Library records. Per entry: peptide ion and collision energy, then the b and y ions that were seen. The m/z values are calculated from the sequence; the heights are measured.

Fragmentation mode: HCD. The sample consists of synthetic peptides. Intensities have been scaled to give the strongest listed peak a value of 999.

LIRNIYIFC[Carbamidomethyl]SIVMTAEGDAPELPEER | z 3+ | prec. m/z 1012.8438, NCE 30
"175.119","150" y1
"227.175","20" b2
"249.163","14" b4^2
"304.162","119" y2
"383.277","27" b3
"435.222","105" y7^2
"443.779","20" b7^2
"517.313","53" b8^2
"530.257","772" y4
"597.329","23" b9^2
"610.404","71" b5
"640.845","62" b10^2
"643.341","260" y5
"697.387","30" b11^2
"746.921","71" b12^2
"772.384","30" y6
"773.467","137" b6
"869.436","999" y7
"886.551","312" b7
"940.473","521" y8
"1033.619","133" b8
"1055.500","163" y9
"1112.522","462" y10
"1132.532","25" y20^2
"1193.650","51" b9
"1214.064","44" y21^2
"1241.564","370" y11
"1280.682","111" b10
"1312.602","178" y12
"1393.766","165" b11
"1413.649","143" y13
"1492.834","109" b12
"1544.690","69" y14
"1623.875","60" b13
"1643.758","25" y15

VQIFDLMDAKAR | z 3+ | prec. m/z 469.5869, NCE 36
"175.119","242" y1
"187.629","10" y3^2
"223.148","97" y4^2
"228.134","560" b2
"246.156","205" y2
"280.661","55" y5^2
"341.218","35" b3
"346.181","145" y6^2
"374.251","173" y3
"402.723","190" y7^2
"445.288","878" y4
"460.237","164" y8^2
"533.771","131" y9^2
"560.315","999" y5
"590.313","22" y10^2
"603.314","9" b5
"691.356","981" y6
"804.440","575" y7
"919.467","840" y8
"1066.535","392" y9

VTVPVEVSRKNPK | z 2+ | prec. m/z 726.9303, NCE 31
"147.113","58" y1
"201.123","104" b2
"244.166","339" y2
"358.208","32" y3
"484.282","90" b9^2
"577.338","999" y10^2
"605.351","25" b11^2
"626.872","160" y11^2
"677.396","42" y12^2
"729.437","30" y6
"828.505","47" y7
"957.548","92" y8
"1056.616","39" y9
"1095.652","28" b10
"1153.669","388" y10
"1209.695","74" b11
"1252.737","30" y11

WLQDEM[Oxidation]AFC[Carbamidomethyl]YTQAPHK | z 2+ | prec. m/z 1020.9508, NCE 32
"284.172","160" y2
"300.171","393" b2
"381.224","999" y3
"452.262","316" y4
"681.368","115" y6
"844.431","318" y7
"1004.462","712" y8
"1151.530","404" y9
"1222.567","371" y10
"1369.603","136" y11
"1613.672","101" y13
"1660.677","102" b13

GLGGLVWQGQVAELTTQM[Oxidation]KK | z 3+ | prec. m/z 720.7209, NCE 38
"147.113","268" y1
"171.113","576" b2
"228.134","999" b3
"275.208","167" y2
"285.156","872" b4
"376.702","33" y6^2
"398.240","298" b5
"422.243","338" y3
"497.308","106" b6
"533.284","163" y9^2
"550.302","133" y4
"651.349","359" y5
"675.358","82" y12^2
"739.388","32" y13^2
"752.397","520" y6
"832.427","43" y14^2
"865.481","293" y7
"994.524","457" y8
"995.525","209" y18^2
"996.526","110" b10
"1065.561","469" y9
"1164.629","147" y10
"1292.688","30" y11
"1349.709","218" y12

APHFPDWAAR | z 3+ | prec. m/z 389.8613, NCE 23
"159.100","25" y3^2
"169.097","43" b2
"175.119","122" y1
"246.156","548" y2
"252.140","127" y4^2
"275.642","31" b5^2
"306.156","60" b3
"317.193","999" y3
"333.156","335" b6^2
"358.180","94" y6^2
"426.195","126" b7^2
"453.224","205" b4
"461.714","26" b8^2
"500.243","63" y8^2
"503.272","476" y4
"548.770","236" y9^2
"618.299","83" y5
"665.304","234" b6
"715.352","62" y6
"851.383","61" b7
"862.421","33" y7

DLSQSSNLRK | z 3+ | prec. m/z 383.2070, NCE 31
"147.113","46" y1
"229.118","138" b2
"265.674","6" y4^2
"303.214","51" y2
"309.190","44" y5^2
"316.150","5" b3
"352.706","135" y6^2
"416.298","77" y3
"416.735","50" y7^2
"460.251","357" y8^2
"530.341","119" y4
"617.373","266" y5
"704.405","999" y6
"832.464","21" y7
"919.496","6" y8

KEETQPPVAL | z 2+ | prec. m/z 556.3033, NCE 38
"132.102","391" y1
"203.139","357" y2
"258.145","31" b2
"302.207","11" y3
"308.650","128" b5^2
"357.177","104" b6^2
"387.187","57" b3
"399.260","96" y4
"405.703","20" b7^2
"488.235","46" b4
"496.313","437" y5
"616.294","999" b5
"713.346","157" b6
"810.399","14" b7
"909.468","160" b8
"980.505","50" b9

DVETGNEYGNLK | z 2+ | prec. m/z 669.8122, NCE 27
"147.113","343" y1
"215.103","999" b2
"260.197","109" y2
"344.145","425" b3
"374.240","62" y3
"431.261","354" y4
"445.193","136" b4
"498.243","95" y9^2
"562.765","163" y10^2
"594.325","431" y5
"723.367","284" y6
"837.410","233" y7
"894.432","709" y8
"995.479","778" y9
"1124.522","558" y10

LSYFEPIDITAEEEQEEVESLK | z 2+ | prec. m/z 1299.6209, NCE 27
"147.113","52" y1
"201.123","23" b2
"260.197","50" y2
"347.229","224" y3
"364.187","199" b3
"476.271","256" y4
"511.255","176" b4
"575.340","115" y5
"640.298","531" b5
"704.383","110" y6
"737.350","84" b6
"833.425","128" y7
"850.435","186" b7
"961.484","160" y8
"965.461","209" b8
"979.976","999" y17^2
"1044.497","230" y18^2
"1078.546","308" b9
"1090.526","186" y9
"1118.031","88" y19^2
"1179.593","88" b10
"1199.563","111" y20^2
"1219.569","320" y10
"1243.079","18" y21^2
"1250.630","57" b11
"1348.611","377" y11
"1379.673","55" b12
"1419.649","480" y12
"1508.716","29" b13
"1520.696","994" y13
"1633.780","260" y14
"1637.758","14" b14
"1748.807","334" y15
"1861.891","54" y16
"1958.944","857" y17